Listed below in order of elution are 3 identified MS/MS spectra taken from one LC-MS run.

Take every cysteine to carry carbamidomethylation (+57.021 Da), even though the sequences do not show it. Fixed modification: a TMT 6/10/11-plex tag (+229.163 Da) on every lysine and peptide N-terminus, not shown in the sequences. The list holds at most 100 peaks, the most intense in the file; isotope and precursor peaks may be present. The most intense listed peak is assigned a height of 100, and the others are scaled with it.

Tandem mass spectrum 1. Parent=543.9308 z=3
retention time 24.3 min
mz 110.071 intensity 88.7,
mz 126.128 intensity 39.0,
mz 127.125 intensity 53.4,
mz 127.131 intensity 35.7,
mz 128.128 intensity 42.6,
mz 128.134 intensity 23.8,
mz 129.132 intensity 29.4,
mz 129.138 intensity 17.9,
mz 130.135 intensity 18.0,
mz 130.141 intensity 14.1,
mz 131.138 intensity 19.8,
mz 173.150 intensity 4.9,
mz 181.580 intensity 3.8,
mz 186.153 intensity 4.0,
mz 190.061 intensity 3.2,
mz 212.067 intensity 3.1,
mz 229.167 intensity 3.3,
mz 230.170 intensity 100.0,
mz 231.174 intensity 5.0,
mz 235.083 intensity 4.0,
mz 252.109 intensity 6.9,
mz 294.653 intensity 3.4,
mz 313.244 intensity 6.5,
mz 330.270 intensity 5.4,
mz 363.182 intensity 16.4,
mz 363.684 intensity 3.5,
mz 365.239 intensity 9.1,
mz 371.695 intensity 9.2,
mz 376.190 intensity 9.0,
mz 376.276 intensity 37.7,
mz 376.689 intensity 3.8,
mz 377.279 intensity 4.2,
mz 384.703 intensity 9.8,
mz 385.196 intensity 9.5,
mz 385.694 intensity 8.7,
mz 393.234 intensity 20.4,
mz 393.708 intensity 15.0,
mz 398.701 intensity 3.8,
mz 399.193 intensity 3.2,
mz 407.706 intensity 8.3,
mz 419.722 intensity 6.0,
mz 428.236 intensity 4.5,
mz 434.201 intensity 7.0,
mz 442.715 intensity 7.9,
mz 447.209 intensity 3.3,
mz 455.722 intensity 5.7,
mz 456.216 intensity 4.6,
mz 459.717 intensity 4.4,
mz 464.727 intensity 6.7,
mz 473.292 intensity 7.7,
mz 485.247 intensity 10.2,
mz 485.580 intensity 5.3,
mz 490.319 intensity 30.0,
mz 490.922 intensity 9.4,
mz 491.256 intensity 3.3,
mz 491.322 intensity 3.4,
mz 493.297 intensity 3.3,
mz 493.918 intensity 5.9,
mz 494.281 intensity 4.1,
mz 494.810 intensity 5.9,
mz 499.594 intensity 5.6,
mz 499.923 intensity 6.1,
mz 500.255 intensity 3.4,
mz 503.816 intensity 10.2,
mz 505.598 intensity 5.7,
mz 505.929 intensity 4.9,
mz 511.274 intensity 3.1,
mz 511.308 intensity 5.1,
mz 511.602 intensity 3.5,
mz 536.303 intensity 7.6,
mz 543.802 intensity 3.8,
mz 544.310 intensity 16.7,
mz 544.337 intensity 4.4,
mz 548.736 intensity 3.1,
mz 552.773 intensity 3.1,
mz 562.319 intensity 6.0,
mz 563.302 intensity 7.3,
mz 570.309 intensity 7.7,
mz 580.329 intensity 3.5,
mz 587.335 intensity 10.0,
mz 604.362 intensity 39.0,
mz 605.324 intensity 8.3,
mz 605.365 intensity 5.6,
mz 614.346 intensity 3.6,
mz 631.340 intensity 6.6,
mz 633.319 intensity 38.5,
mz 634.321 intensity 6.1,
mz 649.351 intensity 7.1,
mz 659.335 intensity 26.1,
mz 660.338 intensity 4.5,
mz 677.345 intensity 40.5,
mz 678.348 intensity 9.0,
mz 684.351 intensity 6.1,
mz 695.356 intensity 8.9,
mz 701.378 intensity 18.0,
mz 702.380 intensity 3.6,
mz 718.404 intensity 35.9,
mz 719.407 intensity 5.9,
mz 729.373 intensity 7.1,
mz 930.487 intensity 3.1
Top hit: YTS[+79.9663]NHNNNK, very strong
Labelled peaks:
| m/z | ion |
|---|---|
| 110.07 | Imm-H |
| 126.13 | reporter ion |
| 127.13 | reporter ion |
| 127.13 | reporter ion |
| 128.13 | reporter ion |
| 128.13 | reporter ion |
| 129.13 | reporter ion |
| 129.14 | reporter ion |
| 130.14 | reporter ion |
| 130.14 | reporter ion |
| 131.14 | reporter ion |
| 230.17 | cleaved tag |
| 231.17 | cleaved tag isotope |
| 252.11 | internal-NH |
| 365.24 | a1 |
| 376.28 | y1 |
| 377.28 | y1 isotope |
| 393.23 | b1 |
| 407.71 | b5-H3PO4^2+ |
| 419.72 | y5-NH3^2+ |
| 428.24 | y5^2+ |
| 464.73 | b6-H3PO4^2+ |
| 473.29 | y2-NH3 |
| 490.32 | y2 |
| 491.32 | y2 isotope |
| 494.28 | b2 |
| 511.27 | parent-H3PO4^3+ |
| 563.30 | b3-H3PO4 |
| 587.34 | y3-NH3 |
| 604.36 | y3 |
| 605.37 | y3 isotope |
| 677.35 | b4-H3PO4 |
| 678.35 | b4-H3PO4 isotope |
| 701.38 | y4-NH3 |
| 702.38 | y4-NH3 isotope |
| 718.40 | y4 |
| 719.41 | y4 isotope |

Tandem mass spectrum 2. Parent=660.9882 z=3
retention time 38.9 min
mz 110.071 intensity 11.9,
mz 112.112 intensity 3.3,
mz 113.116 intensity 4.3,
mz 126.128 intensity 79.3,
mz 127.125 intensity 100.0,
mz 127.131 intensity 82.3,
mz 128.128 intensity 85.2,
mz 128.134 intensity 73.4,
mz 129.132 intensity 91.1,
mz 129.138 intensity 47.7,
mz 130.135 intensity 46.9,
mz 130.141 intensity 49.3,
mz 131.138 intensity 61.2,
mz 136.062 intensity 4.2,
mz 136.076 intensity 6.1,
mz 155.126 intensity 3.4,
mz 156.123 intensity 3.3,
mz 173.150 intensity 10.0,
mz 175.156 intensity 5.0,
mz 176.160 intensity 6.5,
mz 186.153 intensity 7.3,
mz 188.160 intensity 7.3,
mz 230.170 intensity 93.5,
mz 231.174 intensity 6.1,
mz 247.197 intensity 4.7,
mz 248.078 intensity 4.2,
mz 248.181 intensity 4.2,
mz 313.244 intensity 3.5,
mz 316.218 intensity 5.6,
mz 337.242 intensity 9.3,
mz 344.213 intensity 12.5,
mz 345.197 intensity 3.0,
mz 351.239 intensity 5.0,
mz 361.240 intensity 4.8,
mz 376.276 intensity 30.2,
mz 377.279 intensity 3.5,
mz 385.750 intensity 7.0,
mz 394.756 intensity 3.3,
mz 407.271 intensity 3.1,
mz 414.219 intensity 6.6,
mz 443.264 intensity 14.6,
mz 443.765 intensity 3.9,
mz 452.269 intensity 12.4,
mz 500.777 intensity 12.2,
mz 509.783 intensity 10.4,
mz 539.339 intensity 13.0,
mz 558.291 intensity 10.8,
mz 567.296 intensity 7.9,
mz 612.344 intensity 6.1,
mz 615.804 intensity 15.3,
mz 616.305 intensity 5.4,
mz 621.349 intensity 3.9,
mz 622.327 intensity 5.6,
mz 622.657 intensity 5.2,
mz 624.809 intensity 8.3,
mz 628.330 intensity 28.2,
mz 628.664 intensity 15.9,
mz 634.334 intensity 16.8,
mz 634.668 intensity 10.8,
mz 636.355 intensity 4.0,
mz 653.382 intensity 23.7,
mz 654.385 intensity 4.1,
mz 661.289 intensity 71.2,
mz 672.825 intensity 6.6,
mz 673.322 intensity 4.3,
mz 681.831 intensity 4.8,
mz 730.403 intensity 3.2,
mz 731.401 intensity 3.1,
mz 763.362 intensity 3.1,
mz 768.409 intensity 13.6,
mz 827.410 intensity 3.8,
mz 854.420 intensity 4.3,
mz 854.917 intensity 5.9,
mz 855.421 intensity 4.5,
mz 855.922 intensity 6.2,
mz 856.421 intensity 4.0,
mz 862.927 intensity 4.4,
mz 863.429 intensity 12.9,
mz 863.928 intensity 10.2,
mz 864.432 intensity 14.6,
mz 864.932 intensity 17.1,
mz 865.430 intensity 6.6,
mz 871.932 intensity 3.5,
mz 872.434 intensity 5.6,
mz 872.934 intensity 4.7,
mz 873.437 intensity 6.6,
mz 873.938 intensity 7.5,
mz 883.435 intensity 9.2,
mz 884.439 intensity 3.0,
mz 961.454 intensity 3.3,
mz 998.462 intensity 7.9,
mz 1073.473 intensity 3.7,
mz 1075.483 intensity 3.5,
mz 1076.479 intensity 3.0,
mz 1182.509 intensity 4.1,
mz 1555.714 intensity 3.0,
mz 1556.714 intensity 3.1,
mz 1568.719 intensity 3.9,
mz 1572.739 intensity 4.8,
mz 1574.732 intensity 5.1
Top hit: NKS[+79.9663]DDDDNYK, very strong
Labelled peaks:
| m/z | ion |
|---|---|
| 126.13 | reporter ion |
| 127.13 | reporter ion |
| 127.13 | reporter ion |
| 128.13 | reporter ion |
| 128.13 | reporter ion |
| 129.13 | reporter ion |
| 129.14 | reporter ion |
| 130.14 | reporter ion |
| 130.14 | reporter ion |
| 131.14 | reporter ion |
| 136.08 | Imm-Y |
| 230.17 | cleaved tag |
| 231.17 | cleaved tag isotope |
| 316.22 | a1 |
| 344.21 | b1 |
| 351.24 | b2^2+ |
| 376.28 | y1 |
| 377.28 | y1 isotope |
| 385.75 | b3-H3PO4^2+ |
| 443.26 | b4-H3PO4^2+ |
| 443.77 | b4-H3PO4^2+ isotope |
| 500.78 | b5-H3PO4^2+ |
| 539.34 | y2 |
| 558.29 | b6-H3PO4^2+ |
| 615.80 | b7-H3PO4^2+ |
| 616.31 | b7-H3PO4^2+ isotope |
| 628.33 | parent-H3PO4^3+ |
| 628.66 | parent-H3PO4^3+ isotope |
| 636.36 | y3-NH3 |
| 653.38 | y3 |
| 654.39 | y3 isotope |
| 672.83 | b8-H3PO4^2+ |
| 673.32 | b8-H3PO4^2+ isotope |
| 768.41 | y4 |
| 883.44 | y5 |
| 884.44 | y5 isotope |
| 998.46 | y6 |
| 1182.51 | y8-H3PO4 |

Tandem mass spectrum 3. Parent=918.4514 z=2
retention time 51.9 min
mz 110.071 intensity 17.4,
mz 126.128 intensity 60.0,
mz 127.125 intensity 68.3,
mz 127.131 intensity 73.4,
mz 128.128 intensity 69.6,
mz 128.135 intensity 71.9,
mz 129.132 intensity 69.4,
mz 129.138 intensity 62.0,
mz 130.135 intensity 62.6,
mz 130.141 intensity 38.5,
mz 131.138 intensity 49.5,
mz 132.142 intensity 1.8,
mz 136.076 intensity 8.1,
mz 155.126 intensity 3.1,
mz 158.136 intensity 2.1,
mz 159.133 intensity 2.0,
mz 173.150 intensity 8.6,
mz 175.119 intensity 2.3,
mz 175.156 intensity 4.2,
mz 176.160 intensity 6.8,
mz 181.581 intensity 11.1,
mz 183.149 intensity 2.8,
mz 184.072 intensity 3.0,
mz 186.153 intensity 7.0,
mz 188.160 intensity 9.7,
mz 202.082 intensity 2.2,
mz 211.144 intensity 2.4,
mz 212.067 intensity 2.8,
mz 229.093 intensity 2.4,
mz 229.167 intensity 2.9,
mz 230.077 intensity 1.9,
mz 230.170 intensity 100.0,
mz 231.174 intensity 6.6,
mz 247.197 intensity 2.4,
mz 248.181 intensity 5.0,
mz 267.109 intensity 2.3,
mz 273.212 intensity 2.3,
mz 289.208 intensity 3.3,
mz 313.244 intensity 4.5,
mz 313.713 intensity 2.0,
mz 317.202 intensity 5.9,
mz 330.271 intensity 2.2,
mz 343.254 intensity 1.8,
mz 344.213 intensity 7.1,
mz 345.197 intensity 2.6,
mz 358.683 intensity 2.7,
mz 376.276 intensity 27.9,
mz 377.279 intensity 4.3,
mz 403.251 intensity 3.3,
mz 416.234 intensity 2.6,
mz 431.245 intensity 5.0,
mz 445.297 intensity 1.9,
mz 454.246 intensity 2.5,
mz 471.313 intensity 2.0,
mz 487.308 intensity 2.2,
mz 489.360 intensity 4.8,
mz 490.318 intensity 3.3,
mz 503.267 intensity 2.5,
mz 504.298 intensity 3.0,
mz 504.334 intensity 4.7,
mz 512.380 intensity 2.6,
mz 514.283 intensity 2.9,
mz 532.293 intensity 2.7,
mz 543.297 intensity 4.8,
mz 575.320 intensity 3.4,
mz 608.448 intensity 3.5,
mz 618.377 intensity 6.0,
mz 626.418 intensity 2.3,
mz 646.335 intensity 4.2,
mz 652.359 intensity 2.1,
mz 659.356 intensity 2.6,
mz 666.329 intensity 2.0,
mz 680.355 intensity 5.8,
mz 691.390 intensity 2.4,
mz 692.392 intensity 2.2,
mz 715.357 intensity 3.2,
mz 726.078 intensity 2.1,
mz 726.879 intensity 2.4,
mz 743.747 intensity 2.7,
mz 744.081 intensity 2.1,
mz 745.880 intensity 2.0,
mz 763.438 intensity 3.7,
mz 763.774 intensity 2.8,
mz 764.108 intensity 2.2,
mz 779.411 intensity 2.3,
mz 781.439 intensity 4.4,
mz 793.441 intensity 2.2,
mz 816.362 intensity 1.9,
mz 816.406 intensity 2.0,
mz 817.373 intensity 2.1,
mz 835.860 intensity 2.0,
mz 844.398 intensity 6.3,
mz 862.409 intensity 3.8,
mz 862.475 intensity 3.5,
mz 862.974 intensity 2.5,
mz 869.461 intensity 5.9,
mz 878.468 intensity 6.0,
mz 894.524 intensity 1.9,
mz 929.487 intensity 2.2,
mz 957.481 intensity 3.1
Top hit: SNTNS[+79.9663]ELYNQK, very strong
Labelled peaks:
| m/z | ion |
|---|---|
| 126.13 | reporter ion |
| 127.13 | reporter ion |
| 127.13 | reporter ion |
| 128.13 | reporter ion |
| 128.14 | reporter ion |
| 129.13 | reporter ion |
| 129.14 | reporter ion |
| 130.14 | reporter ion |
| 130.14 | reporter ion |
| 131.14 | reporter ion |
| 132.14 | reporter ion isotope |
| 136.08 | Imm-Y |
| 230.17 | cleaved tag |
| 231.17 | cleaved tag isotope |
| 289.21 | a1 |
| 317.20 | b1 |
| 376.28 | y1 |
| 377.28 | y1 isotope |
| 403.25 | a2 |
| 431.25 | b2 |
| 487.31 | y2-NH3 |
| 504.30 | a3 |
| 504.33 | y2 |
| 514.28 | b3-H2O |
| 532.29 | b3 |
| 618.38 | y3 |
| 646.34 | b4 |
| 715.36 | b5-H3PO4 |
| 781.44 | y4 |
| 844.40 | b6-H3PO4 |
| 869.46 | parent-H3PO4^2+ |
| 894.52 | y5 |
| 957.48 | b7-H3PO4 |

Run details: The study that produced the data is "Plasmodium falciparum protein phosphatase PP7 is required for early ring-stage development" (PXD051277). Sample source (organism): Plasmodium falciparum 3D7. The study examines the role of the calcium-dependent phosphatase PP7 in asexual blood-stage Plasmodium falciparum using a rapamycin-inducible DiCre gene disruption line. Schizonts from vehicle (DMSO) and rapamycin-treated PP7-HA:loxP parasites (five replicates each) were pooled into one TMT10plex set for phosphoproteomics, so each run mixes both conditions. Sample conditions: strain: 3D7 DiCre PP7-HA:loxP; material: schizonts (saponin-lysed parasite pellet); medium: RPMI 1640 with Albumax II in human erythrocytes; extract: SMOAC phosphopeptide enrichment, basic reversed-phase fractionation; tmt channels: vehicle (DMSO) vs rapamycin-induced PP7 disruption, 5 each; fraction: fraction 4. Digest: trypsin. Instrument: Orbitrap Eclipse (fragmentation by HCD).